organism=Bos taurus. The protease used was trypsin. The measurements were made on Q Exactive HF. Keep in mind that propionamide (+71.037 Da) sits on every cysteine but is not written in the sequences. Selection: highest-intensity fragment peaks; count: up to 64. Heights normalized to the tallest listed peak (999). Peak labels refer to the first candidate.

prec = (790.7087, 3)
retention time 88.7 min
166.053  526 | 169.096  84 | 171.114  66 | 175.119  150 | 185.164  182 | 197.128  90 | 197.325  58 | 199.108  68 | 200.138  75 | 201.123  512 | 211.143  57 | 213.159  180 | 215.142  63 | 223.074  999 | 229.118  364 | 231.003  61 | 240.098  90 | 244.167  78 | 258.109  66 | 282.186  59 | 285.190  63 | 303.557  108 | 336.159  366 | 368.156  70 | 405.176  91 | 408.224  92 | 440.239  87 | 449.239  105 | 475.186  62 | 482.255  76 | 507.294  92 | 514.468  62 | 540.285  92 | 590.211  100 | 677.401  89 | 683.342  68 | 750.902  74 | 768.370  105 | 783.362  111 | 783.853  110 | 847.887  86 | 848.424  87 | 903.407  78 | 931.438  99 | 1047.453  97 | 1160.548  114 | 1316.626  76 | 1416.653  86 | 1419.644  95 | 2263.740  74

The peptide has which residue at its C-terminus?
M, that is, methionine.

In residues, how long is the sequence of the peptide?
21 residues long.

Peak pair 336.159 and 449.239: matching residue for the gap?
Measured gap 113.080 versus residue mass 113.084: a match to leucine or isoleucine (L/I).

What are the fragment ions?
| m/z | ion |
|---|---|
| 166.05 | y1+ |
| 223.07 | y2+ |
| 336.16 | y3+ |
| 449.24 | y4+ |
| 229.12 | b2+ |
| 475.19 | b4+ |
| 590.21 | b5+ |
| 1047.45 | b9+ |
| 1160.55 | b10+ |
| 783.36 | b14++ |
| 847.89 | b15++ |
| 903.41 | b16-NH3++ |
| 201.12 | a2+ |
| 171.11 | internal-LG |
| 185.16 | internal-VI-CO |
| 213.16 | internal-VI |
| 240.10 | internal-EQ-H2O |
| 258.11 | internal-EQ |
| 405.18 | internal-FEQ |

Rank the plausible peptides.
DLMDDLKSELSGNFEQVILGM[Oxidation]
Probability: 99%

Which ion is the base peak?
You are looking at y2+ at m/z 223.074, which corresponds to the last 2 residues (GM), charge 1+.

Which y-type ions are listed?
y1, y2, y3 and y4.

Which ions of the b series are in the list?
b2, b4, b5, b9, b10, b14 and b15.